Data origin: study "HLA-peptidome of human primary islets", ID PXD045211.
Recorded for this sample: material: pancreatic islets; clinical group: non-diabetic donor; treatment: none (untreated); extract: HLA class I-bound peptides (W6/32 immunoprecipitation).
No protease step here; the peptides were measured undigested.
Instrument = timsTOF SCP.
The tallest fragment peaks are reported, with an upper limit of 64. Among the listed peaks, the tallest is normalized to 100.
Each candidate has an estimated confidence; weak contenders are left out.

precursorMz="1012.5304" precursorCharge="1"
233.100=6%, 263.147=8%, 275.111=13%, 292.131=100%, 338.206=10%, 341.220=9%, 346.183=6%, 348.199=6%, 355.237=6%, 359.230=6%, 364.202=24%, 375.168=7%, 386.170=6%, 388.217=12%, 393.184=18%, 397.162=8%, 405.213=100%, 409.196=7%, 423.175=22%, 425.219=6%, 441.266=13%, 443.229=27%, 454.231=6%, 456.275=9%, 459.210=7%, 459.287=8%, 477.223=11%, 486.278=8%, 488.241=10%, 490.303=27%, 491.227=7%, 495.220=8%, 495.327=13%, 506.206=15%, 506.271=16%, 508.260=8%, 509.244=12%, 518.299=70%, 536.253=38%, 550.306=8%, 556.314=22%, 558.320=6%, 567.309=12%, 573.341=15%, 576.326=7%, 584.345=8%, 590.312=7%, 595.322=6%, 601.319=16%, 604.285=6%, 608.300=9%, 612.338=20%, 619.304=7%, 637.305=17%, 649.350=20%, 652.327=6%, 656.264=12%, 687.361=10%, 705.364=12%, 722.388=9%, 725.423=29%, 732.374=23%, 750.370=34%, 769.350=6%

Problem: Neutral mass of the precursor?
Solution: 1011.523 Da = 1 × (m/z − 1.00728).

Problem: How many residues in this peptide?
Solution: 8 residues long.

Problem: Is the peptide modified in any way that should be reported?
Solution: No, nothing to report.

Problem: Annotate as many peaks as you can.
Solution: 233.100 internal MT, 263.147 y2, 292.131 b2, 346.183 y3-H2O, 355.237 internal QII, 364.202 y3, 405.213 b3, 477.223 y4-H2O, 486.278 internal QIIM, 490.303 a4, 495.220 y4, 518.299 b4, 590.312 y5-H2O, 608.300 y5, 649.350 b5, 722.388 a6, 732.374 b6-H2O, 750.370 b6

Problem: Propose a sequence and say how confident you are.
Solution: YQIIMTMI, probability 99%

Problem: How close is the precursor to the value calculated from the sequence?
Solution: The deviation from the calculated m/z of 1012.5206 is +9.7 ppm.

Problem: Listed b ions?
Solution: b2, b3, b4, b5 and b6.